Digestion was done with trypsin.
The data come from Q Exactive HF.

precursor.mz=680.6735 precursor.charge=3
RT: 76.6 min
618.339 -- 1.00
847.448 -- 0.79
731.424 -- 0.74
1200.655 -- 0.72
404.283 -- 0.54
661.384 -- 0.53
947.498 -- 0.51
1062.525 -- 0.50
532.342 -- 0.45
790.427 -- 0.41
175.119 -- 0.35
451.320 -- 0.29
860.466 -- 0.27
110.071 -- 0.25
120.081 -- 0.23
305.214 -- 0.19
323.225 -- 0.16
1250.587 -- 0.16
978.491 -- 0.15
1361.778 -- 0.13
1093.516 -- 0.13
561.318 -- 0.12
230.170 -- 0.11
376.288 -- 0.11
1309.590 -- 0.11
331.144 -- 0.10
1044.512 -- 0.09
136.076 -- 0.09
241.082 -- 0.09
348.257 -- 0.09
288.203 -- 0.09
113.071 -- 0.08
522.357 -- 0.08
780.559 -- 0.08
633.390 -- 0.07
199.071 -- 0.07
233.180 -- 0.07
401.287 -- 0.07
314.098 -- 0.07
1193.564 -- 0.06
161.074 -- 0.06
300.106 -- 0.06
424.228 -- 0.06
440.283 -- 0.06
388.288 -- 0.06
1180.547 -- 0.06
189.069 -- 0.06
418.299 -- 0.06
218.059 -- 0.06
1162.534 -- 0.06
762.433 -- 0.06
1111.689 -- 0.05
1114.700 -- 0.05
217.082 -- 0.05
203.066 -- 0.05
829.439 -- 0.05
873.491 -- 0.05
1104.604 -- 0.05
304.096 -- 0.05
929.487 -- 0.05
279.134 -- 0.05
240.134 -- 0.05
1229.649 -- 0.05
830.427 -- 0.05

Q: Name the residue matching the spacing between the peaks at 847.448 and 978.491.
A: Difference 131.043, in line with methionine (M) (residue mass 131.040).

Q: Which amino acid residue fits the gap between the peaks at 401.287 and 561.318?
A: The residue matching the gap of 160.031 is cysteine (C) with carbamidomethylation, residue mass 160.031.

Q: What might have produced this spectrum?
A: (+304.21)-VQEEGMDSEIGC(+57.02)LIR
Match confidence: almost certain

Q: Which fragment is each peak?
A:
161.074  internal GM-CO
175.119  y1
189.069  internal GM
199.071  internal SE-H2O
203.066  internal DS
217.082  internal SE
218.059  internal GC(+57.02)
288.203  y2
304.096  internal GMD
305.214  whole tag
331.144  internal IGC(+57.02)
376.288  a1
401.287  y3
404.283  b1
532.342  b2
561.318  y4
618.339  y5
633.390  a3
661.384  b3
731.424  y6
762.433  a4
790.427  b4
829.439  b5-H2O
830.427  b5-NH3
847.448  b5
860.466  y7
929.487  y8-H2O
947.498  y8
978.491  b6
1044.512  y9-H2O
1062.525  y9
1093.516  b7
1162.534  b8-H2O
1180.547  b8
1193.564  y10
1250.587  y11
1309.590  b9

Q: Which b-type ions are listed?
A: b1, b2, b3, b4, b5, b6, b7, b8 and b9.

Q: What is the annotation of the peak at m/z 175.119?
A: It is y1 at m/z 175.119: the last residue (R), charge 1+.

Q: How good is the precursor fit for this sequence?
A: The theoretical m/z is 680.6735, which gives an error of -0.1 ppm.